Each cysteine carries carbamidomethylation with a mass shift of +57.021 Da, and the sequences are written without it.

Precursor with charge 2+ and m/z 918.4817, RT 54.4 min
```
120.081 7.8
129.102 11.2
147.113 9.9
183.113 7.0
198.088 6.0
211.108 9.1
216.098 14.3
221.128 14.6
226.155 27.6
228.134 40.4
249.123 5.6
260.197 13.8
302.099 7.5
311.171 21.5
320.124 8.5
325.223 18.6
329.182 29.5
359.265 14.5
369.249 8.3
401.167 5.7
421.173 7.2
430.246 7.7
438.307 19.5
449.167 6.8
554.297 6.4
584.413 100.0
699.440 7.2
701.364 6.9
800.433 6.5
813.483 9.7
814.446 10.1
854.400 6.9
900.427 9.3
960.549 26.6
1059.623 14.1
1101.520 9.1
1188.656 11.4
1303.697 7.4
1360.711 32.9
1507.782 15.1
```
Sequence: LNTFGDEVFNDPKVLK
Probability: 0.99
Other possibilities: -
Chemical formula: C84H130N20O26
Mass error: +1.3 ppm
Organism: Homo sapiens
Assigned peaks: 120.081: immonium F; 129.102: y1-H2O; 147.113: y1; 198.088: int(NT-H2O); 211.108: b2-NH3; 216.098: int(NT); 221.128: int(TF-CO); 226.155: int(PK); 228.134: b2; 249.123: int(TF); 260.197: y2; 302.099: int(GDE); 311.171: b3-H2O; 320.124: int(FGD); 325.223: int(PKV); 329.182: b3; 359.265: y3; 401.167: int(GDEV); 421.173: int(TFGD); 438.307: int(PKVL); 449.167: int(FGDE); 584.413: y5; 699.440: y6; 813.483: y7; 960.549: y8; 1059.623: y9; 1188.656: y10; 1303.697: y11; 1360.711: y12; 1507.782: y13

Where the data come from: Material from Homo sapiens was analysed. Sample conditions: clinical group: histologically normal; time: fetal; material: ovary; extract: basic reversed-phase peptide fractionation; method: basic reversed-phase fractionation, LTQ Orbitrap Elite; fraction: 24. enzyme=trypsin. The peptide ions were fragmented by HCD.